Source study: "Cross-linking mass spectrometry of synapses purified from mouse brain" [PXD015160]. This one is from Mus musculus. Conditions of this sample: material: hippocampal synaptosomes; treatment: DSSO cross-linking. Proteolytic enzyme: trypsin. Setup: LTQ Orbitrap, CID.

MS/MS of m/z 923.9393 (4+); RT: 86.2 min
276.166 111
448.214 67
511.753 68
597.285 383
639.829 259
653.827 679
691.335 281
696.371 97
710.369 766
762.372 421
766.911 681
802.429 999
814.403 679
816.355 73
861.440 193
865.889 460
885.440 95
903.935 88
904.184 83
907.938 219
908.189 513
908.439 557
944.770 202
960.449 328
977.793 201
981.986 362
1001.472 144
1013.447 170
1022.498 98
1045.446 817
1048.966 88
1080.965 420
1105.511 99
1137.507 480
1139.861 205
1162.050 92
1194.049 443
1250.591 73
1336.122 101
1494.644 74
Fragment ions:
* 276.17 = y2
* 448.21 = y4
* 691.34 = y7
* 762.37 = y8
* 861.44 = y9
* 1494.64 = y14
* 816.36 = y15 2+
* 865.89 = y16 2+
* 1045.45 = y19 2+
* 1080.97 = y20 2+
* 1137.51 = y21 2+
* 1194.05 = y22 2+
* 1250.59 = y23 2+
* 1336.12 = y25 2+
* 960.45 = y27 3+
* 814.40 = b7
* 885.44 = b8
* 1022.50 = b9
* 511.75 = b9 2+
* 597.29 = b11 2+
* 653.83 = b12 2+
* 710.37 = b13 2+
* 766.91 = b14 2+
* 802.43 = b15 2+
* 981.99 = b18 2+
* 944.77 = b25 3+
* 977.79 = b26 3+
* 1001.47 = b27 3+
* 1139.86 = b32 3+
* 1013.45 = y19-CH4SO 2+
* 1048.97 = y20-CH4SO 2+
* 1105.51 = y21-CH4SO 2+
* 1162.05 = y22-CH4SO 2+
* 907.94 = precursor-CH4SO 4+
* 908.19 = precursor-CH4SO 4+ isotope
* 908.44 = precursor-CH4SO 4+ 2nd isotope
Best match: SEINRVDAHGNILLAPM(+15.99)DVHNEM(+15.99)NEVAGSVGDTR
Assignment confidence: 0.90
Elemental formula: C151H246N48O56S2 | Explained intensity: 96% | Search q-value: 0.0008 | Protein's organism: Mus musculus